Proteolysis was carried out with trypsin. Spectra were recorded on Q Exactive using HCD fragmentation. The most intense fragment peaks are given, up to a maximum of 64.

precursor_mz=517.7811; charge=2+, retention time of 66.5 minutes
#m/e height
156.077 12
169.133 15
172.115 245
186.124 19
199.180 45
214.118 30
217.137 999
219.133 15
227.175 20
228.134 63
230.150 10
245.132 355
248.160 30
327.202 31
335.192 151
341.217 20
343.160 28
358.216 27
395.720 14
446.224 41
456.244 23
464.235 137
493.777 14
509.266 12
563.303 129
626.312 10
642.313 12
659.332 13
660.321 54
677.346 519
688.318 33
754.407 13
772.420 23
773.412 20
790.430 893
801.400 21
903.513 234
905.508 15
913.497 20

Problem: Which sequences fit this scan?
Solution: MLINVESTK - almost certain

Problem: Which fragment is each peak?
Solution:
ion	m/z
int(NV-CO)	186.12
int(LI-CO)	199.18
int(NV)	214.12
a2	217.14
int(LI)	227.18
int(IN)	228.13
y2-H2O	230.15
b2	245.13
y2	248.16
int(INV)	327.20
y3	335.19
int(LIN)	341.22
int(NVE)	343.16
b3	358.22
y7 2+	395.72
y4-H2O	446.22
int(INVE)	456.24
y4	464.24
prec-NH3 2+	509.27
y5	563.30
y6-H2O	659.33
y6-NH3	660.32
y6	677.35
y7-H2O	772.42
y7	790.43
y8	903.51

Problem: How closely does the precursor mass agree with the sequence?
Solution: Calculation gives m/z 517.7812, hence an error of -0.1 ppm.

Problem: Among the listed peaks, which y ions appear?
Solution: y2, y3, y4, y5, y6, y7 and y8.